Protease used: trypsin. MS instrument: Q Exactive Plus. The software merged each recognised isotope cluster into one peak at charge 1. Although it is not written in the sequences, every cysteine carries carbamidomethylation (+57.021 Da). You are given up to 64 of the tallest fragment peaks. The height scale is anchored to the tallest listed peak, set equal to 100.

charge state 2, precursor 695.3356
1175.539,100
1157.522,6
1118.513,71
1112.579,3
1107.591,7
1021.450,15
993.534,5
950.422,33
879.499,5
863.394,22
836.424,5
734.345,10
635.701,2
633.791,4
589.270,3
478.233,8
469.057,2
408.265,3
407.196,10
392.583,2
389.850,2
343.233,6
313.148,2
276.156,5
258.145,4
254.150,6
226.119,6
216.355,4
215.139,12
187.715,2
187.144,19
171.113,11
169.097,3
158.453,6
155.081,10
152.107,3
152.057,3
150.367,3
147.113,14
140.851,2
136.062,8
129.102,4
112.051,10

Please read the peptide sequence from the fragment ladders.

The precursor sits at m/z 695.3356 with charge 2+, so the neutral mass is 1388.657 Da.

Reading from the C-terminal end, the y series starts at water plus a proton (19.018):
y1 147.113: +128.095 = K
y2 276.156: +129.043 = E
y3 407.196: +131.040 = M
y4 478.233: +71.037 = A
y6 734.345: +256.112 = perhaps Q + Q
y7 863.394: +129.049 = E
y8 950.422: +87.028 = S
y10 1118.513: +168.091 = a gap consistent with A + P
y11 1175.539: +57.026 = G
Subtract the last y ion from the whole peptide (MH+): 214.12 = a gap consistent with L/I + T

These steps get as far as [214.12]G[168.091]SE[256.112]AMEK, leaving the gaps open.

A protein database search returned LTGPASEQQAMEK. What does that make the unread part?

LT weighs 214.132, for the gap of 214.12.
PA weighs 168.090, for the gap of 168.091.
QQ weighs 256.117, for the gap of 256.112.
The whole peptide comes to 1388.661 Da, against 1388.657 measured.

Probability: 99%
Fragment ions:
y1-18	129.102
y1	147.113
internal GP	155.081
internal PA	169.097
a2	187.144
b2	215.139
internal GPA	226.119
b3-18	254.150
y2-18	258.145
y2	276.156
y3	407.196
y4	478.233
y5-17	589.270
y6	734.345
y7	863.394
y8	950.422
y10	1118.513
y11-18	1157.522
y11	1175.539